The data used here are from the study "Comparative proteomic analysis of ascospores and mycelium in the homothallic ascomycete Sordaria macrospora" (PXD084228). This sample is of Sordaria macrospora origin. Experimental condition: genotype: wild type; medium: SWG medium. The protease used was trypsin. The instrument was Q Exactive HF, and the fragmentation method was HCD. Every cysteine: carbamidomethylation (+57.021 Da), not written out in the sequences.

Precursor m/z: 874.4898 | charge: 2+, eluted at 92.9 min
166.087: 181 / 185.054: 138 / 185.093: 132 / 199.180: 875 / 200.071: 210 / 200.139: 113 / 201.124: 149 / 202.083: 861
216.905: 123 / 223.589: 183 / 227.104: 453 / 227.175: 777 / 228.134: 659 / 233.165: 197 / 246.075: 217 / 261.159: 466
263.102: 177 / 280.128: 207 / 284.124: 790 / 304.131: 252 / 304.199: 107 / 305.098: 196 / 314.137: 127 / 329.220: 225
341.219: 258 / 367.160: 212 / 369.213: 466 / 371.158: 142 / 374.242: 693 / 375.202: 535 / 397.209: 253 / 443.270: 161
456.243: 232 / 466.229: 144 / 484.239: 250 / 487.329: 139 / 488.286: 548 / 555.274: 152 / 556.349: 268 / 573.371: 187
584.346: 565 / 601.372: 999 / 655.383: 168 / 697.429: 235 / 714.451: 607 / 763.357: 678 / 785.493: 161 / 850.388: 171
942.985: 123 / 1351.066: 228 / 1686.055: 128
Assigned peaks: {"166.087": "y1", "199.180": "a2", "227.175": "b2", "263.102": "y2-NH3", "280.128": "y2", "284.124": "internal PEG", "341.219": "internal LNI", "367.160": "y3", "369.213": "internal LASP", "371.158": "internal SPEG", "374.242": "b3", "375.202": "internal FLN", "397.209": "internal PEGI", "484.239": "internal PEGIS", "487.329": "b4", "488.286": "internal IFLN", "573.371": "a5", "584.346": "b5-NH3", "601.372": "b5", "697.429": "b6-NH3", "714.451": "b6", "763.357": "y7", "850.388": "y8"}
Match: IIFLNILASPEGISNF (99%)
Modifications: none
Formula: C83H130N18O23
Monoisotopic mass: 1746.9556 Da
Precursor mass error: +5.4 ppm
Share of listed intensity explained: 60%
Protein: uracil phosphoribosyltransferase (SMACR_07016, A0A8S8ZFL1)
Residues: 191-206
Taxon: Sordaria macrospora
Observed mass: 1746.965 Da
Termini: one end was not made by the enzyme
Order not fixed by the main ion series: L7-A8, P10-I13